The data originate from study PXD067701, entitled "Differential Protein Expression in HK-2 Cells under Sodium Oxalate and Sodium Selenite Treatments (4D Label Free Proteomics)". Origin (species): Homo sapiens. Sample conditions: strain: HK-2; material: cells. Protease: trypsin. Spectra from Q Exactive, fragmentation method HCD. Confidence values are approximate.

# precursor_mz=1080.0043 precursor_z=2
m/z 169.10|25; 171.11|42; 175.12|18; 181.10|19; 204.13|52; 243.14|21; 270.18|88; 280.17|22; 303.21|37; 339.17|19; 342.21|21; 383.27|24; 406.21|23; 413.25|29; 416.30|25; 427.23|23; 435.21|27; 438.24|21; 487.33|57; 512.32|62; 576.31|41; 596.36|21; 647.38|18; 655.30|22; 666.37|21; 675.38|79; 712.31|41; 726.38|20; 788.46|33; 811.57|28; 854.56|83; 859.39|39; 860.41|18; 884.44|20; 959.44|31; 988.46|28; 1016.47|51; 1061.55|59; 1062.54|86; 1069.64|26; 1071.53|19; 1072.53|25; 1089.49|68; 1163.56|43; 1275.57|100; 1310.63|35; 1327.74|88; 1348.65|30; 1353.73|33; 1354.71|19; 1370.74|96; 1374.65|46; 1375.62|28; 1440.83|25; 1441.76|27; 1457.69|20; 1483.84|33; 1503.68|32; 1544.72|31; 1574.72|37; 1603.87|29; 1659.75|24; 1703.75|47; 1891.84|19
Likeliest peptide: APVTMDSFFFGC(cam)ELSGHTR
Probability correct: 0.90
Mods: carbamidomethylation on C12 | Precursor error: +15.2 ppm | Backbone bonds with an ion: 8 of 18 | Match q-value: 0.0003
Interpreted peaks: 175.12 -> y1; 959.44 -> y8; 1016.47 -> y9; 1457.69 -> y12; 1544.72 -> y13; 1659.75 -> y14; 1891.84 -> y16; 169.10 -> b2